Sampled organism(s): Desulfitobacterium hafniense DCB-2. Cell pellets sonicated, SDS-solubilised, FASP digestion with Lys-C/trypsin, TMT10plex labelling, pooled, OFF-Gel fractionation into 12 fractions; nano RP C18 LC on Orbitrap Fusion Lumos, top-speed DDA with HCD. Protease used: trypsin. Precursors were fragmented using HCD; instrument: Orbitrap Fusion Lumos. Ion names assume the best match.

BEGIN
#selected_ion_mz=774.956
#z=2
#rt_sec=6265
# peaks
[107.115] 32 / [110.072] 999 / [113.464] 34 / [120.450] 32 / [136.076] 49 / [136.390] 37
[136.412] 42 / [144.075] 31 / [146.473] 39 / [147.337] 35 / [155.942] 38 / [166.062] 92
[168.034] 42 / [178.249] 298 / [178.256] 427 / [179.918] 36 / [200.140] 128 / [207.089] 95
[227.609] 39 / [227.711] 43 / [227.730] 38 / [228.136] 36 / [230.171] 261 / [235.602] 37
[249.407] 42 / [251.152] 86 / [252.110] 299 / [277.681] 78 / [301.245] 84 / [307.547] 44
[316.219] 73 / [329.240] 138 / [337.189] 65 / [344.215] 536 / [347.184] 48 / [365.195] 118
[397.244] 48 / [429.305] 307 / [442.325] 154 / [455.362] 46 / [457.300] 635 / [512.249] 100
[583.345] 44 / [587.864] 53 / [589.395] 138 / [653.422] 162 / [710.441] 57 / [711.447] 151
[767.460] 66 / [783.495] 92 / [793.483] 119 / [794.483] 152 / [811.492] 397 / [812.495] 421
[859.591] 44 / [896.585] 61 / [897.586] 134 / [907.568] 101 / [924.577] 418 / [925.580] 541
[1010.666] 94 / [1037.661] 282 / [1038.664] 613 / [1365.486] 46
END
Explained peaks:
512.249: y_4
344.215: b_1
457.300: b_2
653.422: b_4
710.441: b_5
811.492: b_6
924.577: b_7
1037.661: b_8
587.864: b_9²⁺
793.483: b_6-H2O
316.219: a_1
429.305: a_2
783.495: a_6
896.585: a_7
200.140: int(NI-CO)
228.136: int(NI)
251.152: int(LH)
252.110: int(HN)
365.195: int(LHN)
110.072: H immonium
230.171: intact tag
Call: (tmt)-NIPVGTLLHNIE, secure, 99%
Matched intensity: 52%
Bonds covered: 8 of 11
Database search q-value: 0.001
Neutral mass: 1547.897 Da
Termini: one end was not made by the enzyme
Residues whose order the peaks leave open: P3-V4, N10-E12